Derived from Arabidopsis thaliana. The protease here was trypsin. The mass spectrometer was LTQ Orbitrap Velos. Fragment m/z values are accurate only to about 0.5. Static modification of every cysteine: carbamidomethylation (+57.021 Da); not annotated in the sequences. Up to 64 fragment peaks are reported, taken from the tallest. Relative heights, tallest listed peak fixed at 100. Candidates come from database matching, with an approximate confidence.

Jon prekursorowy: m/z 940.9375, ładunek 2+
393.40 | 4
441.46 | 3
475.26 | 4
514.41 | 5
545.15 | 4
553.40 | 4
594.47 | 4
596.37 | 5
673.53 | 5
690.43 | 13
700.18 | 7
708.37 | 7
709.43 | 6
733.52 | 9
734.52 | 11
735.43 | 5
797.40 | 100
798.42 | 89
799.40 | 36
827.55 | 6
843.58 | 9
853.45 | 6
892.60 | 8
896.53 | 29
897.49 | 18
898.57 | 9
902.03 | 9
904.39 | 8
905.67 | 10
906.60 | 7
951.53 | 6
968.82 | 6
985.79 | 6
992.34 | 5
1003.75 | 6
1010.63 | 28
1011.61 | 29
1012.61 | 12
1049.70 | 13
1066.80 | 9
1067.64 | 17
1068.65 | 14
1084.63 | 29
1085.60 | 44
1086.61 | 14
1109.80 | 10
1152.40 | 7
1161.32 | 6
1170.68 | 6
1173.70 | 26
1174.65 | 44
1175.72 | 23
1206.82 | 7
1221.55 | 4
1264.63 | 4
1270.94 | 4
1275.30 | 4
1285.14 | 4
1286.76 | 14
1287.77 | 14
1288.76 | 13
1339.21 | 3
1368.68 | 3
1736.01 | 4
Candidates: {"AYSSWLYNVPWGM[Oxidation]YK": "firm"}
Formula: C91H121N19O23S | Theoretical neutral mass: 1879.8603 Da | Share of listed intensity explained: 38% | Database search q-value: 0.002 | Order not shown by the fragments: Y2-W5, P10-W11, G12-K15
Fragment matches: 514.41 [y4], 690.43 [b6-H2O], 708.37 [b6], 797.40 [y6], 853.45 [b7-H2O], 896.53 [y7], 897.49 [y7 13C], 905.67 [y14++], 1010.63 [y8], 1067.64 [b9-NH3], 1068.65 [b9-NH3 13C], 1084.63 [b9], 1173.70 [y9], 1286.76 [y10], 1287.77 [y10 13C]